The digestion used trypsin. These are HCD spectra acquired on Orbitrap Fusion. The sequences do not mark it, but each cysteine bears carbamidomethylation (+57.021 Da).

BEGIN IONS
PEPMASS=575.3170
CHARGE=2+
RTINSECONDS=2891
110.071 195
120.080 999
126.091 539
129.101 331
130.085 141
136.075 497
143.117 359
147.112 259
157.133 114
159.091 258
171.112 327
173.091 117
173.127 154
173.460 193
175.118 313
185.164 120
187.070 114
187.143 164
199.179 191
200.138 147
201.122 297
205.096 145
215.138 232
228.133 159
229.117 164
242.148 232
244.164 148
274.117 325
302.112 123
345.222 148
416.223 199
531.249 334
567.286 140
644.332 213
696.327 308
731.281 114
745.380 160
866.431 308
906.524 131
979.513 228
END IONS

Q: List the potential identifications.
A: AVLGIEFGSTR [99%]

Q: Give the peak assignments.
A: 120.080 immonium F, 143.117 a(2), 171.112 b(2), 175.118 y(1), 567.286 y(5), 696.327 y(6), 866.431 y(8), 979.513 y(9)

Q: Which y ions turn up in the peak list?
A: y1, y5, y6, y8 and y9.

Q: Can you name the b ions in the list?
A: b2.